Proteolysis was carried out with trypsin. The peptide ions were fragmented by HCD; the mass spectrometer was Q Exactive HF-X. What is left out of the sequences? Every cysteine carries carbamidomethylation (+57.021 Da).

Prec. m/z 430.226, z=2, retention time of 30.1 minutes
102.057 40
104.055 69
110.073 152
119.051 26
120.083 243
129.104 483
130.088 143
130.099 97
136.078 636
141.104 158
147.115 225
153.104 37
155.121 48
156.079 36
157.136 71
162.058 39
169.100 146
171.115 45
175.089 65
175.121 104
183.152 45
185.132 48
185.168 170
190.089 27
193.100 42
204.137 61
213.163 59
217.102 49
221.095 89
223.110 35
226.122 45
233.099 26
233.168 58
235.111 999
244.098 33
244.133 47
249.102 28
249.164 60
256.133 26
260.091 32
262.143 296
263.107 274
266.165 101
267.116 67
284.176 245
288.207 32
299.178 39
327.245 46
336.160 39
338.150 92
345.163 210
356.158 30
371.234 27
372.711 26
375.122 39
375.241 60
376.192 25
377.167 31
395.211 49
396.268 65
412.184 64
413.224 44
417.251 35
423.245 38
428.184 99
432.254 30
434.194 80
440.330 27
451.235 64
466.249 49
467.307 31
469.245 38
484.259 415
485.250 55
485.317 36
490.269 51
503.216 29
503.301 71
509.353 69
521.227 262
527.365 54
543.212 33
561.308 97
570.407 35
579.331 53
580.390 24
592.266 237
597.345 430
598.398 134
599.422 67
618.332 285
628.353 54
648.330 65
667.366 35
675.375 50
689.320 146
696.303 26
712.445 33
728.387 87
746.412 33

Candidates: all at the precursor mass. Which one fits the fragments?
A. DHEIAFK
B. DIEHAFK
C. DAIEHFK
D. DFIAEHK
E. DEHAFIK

Choice D, DFIAEHK. Per candidate, the matched b and y ions number 2 for A, 2 for B, 2 for C, 7 for D and 2 for E.

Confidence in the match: secure, 98%
Explained peaks: 147.115 [y1], 284.176 [y2], 413.224 [y3], 484.259 [y4], 597.345 [y5], 299.178 [y5²⁺], 372.711 [y6²⁺], 263.107 [b2], 376.192 [b3], 129.104 [y1-H2O], 130.088 [y1-NH3], 266.165 [y2-H2O], 395.211 [y3-H2O], 466.249 [y4-H2O], 579.331 [y5-H2O], 235.111 [a2], 338.150 [internal-AEH], 451.235 [internal-IAEH], 102.057 [immonium E], 110.073 [immonium H], 120.083 [immonium F]